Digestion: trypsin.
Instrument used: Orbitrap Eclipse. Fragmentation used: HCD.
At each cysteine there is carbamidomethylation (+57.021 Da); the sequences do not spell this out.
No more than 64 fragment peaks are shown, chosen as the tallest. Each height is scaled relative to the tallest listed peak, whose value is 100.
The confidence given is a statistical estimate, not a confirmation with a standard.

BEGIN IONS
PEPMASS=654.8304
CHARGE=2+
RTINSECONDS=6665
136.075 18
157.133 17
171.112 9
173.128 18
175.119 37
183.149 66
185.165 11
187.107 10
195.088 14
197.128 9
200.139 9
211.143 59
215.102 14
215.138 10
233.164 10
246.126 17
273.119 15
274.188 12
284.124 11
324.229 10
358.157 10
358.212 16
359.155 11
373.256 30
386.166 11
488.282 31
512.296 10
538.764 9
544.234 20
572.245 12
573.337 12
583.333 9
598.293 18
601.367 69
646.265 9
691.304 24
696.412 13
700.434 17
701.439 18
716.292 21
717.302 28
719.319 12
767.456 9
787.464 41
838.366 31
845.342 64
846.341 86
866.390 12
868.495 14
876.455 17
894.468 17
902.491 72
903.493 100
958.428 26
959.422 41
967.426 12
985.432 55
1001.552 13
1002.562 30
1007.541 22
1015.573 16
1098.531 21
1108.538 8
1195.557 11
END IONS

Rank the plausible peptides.
LPIFFFGTHET (99%)

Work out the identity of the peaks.
386.166 y_3, 544.234 y_5, 691.304 y_6, 838.366 y_7, 985.432 y_8, 1098.531 y_9, 1195.557 y_10, 598.293 y_10^2, 211.143 b_2, 324.229 b_3, 967.426 y_8-18, 183.149 a_2, 358.212 internal PIF

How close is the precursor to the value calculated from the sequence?
m/z (calc) = 654.8348; error = -6.7 ppm.

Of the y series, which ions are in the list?
y3, y5, y6, y7, y8, y9 and y10.